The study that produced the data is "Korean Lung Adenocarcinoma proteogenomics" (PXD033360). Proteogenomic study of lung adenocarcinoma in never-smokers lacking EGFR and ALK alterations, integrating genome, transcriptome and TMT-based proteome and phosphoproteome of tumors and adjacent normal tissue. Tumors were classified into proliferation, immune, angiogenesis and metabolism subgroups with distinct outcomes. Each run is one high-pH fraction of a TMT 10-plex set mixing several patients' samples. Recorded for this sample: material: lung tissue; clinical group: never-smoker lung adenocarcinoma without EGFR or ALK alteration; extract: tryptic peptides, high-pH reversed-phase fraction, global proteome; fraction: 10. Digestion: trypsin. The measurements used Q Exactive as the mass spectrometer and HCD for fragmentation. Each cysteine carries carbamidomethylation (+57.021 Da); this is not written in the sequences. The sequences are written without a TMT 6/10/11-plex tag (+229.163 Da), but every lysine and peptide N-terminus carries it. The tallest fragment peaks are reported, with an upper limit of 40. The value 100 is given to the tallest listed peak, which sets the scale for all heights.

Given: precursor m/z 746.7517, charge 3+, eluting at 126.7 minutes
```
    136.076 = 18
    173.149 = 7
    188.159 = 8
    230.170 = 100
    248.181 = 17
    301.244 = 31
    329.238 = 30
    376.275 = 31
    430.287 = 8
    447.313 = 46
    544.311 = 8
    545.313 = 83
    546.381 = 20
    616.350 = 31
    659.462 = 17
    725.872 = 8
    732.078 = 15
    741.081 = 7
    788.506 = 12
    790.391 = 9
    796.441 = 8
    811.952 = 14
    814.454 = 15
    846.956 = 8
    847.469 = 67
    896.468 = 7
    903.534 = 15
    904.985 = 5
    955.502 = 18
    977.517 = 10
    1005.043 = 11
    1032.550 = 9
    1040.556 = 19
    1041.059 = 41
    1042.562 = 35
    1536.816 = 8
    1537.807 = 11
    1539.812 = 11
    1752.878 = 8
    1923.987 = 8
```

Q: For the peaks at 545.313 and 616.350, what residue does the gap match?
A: The gap is 71.037, which matches alanine (A), residue mass 71.037.

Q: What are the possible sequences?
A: VTDAPTYTTRDELVAK
ID confidence: confident
Also possible: nothing close

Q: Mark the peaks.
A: 376.275 -> y1 | 447.313 -> y2 | 546.381 -> y3 | 659.462 -> y4 | 788.506 -> y5 | 903.534 -> y6 | 811.952 -> y12^2+ | 847.469 -> y13^2+ | 904.985 -> y14^2+ | 955.502 -> y15^2+ | 329.238 -> b1 | 430.287 -> b2 | 545.313 -> b3 | 616.350 -> b4 | 814.454 -> b6 | 977.517 -> b7 | 725.872 -> b11^2+ | 790.391 -> b12^2+ | 896.468 -> b14^2+ | 796.441 -> b6-H2O | 301.244 -> a1 | 741.081 -> parent-NH3^3+ | 136.076 -> imm Y | 230.170 -> whole tag